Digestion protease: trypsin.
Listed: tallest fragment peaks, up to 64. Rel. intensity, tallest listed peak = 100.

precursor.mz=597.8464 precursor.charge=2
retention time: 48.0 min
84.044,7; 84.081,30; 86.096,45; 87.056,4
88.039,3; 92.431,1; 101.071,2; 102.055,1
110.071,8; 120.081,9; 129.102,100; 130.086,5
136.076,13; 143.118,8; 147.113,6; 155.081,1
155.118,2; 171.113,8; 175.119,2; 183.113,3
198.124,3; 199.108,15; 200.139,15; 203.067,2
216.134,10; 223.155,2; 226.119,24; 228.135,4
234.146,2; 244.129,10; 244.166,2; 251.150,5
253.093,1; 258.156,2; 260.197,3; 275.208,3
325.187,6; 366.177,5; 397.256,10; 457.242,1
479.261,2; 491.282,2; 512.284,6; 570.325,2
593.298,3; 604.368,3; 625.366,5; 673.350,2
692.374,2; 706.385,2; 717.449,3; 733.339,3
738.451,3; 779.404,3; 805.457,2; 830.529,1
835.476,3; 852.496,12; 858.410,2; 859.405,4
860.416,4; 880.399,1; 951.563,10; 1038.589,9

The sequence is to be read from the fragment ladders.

A precursor at m/z 597.8464 with charge 2+ means a neutral mass of 1193.678 Da.

y ions: C-terminus first, starting mass water plus a proton (19.018):
y1 147.113: +128.095 = K
y2 260.197: +113.084 = L/I
y3 397.256: +137.059 = H
y4 512.284: +115.028 = D
y5 625.366: +113.082 = L/I
y6 738.451: +113.085 = L/I
y7 852.496: +114.045 = N
y8 951.563: +99.067 = V
y9 1038.589: +87.026 = S
Interval from the last y ion to the full peptide (MH+): 156.10 = V with the terminal +57.02

Beginning at a proton (1.007), read the b ions from the N-terminus:
b2 244.129: +243.122 = perhaps D + K, or R + S (order unknown)
b4 457.242: +213.113 = perhaps G + R, or N + V (order unknown)
b5 570.325: +113.083 = L/I

The match is the peptide [+57.0215]-VSVNILDHIK. Its calculated mass is 1193.677 Da. Telling L from I takes more than these masses.

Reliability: 0.90
What each peak is: 84.081: immonium K-NH3 | 86.096: immonium L/I | 87.056: immonium N | 88.039: immonium D | 110.071: immonium H | 129.102: a1 | 130.086: y1-NH3 | 147.113: y1 | 200.139: internal NI-CO | 216.134: a2 | 223.155: internal HI-CO | 226.119: b2-H2O | 228.135: internal NI | 244.129: b2 | 251.150: internal HI | 253.093: internal DH | 260.197: y2 | 325.187: b3-H2O | 366.177: internal LDH | 397.256: y3 | 457.242: b4 | 479.261: internal ILDH | 512.284: y4 | 570.325: b5 | 625.366: y5 | 738.451: y6 | 835.476: y7-NH3 | 852.496: y7 | 951.563: y8 | 1038.589: y9